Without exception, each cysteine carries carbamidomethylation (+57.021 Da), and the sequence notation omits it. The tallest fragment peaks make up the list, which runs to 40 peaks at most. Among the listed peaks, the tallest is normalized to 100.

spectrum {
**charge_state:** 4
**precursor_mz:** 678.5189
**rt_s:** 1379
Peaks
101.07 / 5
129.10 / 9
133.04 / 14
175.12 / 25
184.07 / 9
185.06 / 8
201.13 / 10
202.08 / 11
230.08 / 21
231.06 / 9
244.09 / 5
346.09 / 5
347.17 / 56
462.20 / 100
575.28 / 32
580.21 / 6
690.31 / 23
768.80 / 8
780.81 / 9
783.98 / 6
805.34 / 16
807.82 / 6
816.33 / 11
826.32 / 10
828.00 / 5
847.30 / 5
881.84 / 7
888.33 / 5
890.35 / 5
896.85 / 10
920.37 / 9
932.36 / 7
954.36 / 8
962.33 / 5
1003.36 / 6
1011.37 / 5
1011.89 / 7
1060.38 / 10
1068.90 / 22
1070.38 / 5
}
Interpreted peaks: 175.12 y1+, 347.17 y3+, 462.20 y4+, 575.28 y5+, 690.31 y6+, 805.34 y7+, 920.37 y8+, 768.80 y14++, 826.32 y15++, 890.35 y16++, 828.00 y22+++, 230.08 b2+, 932.36 b8+, 780.81 b14++, 816.33 b15++, 1011.37 b18++, 1068.90 b19++, 881.84 y16-NH3++, 807.82 b15-NH3++, 1060.38 b19-NH3++, 202.08 a2+, 231.06 internal-DD, 244.09 internal-DQ, 346.09 internal-DDD, 101.07 imm Q, 133.04 imm C(cam), 1011.89 b18++ 13C
Candidates, best first:
* NDDQKDTDQDGRGDACDDDIDGDR (0.99)
Calculated monoisotopic mass: 2710.0281 Da | Mass error: +6.8 ppm | Intensity explained: 83% | Protein: Cartilage oligomeric matrix protein (COMP, P49747)

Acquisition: The sample was sourced from Homo sapiens. Pooled culture medium (50 µL) and cartilage tissue digested with trypsin; nanoLC (EASY-nLC 1000, PepMap C18 25 cm) coupled to Q Exactive HF-X, DDA, label-free top-3 peptide quantification in Proteome Discoverer. Sample conditions: material: explant culture medium; clinical group: normal (Collins grade 0-1); treatment: no treatment; time: pooled medium days 3-21; medium: low-glucose phenol red-free DMEM. Peptides were generated by digestion with trypsin. Fragment spectra were generated by HCD and measured on Q Exactive HF-X.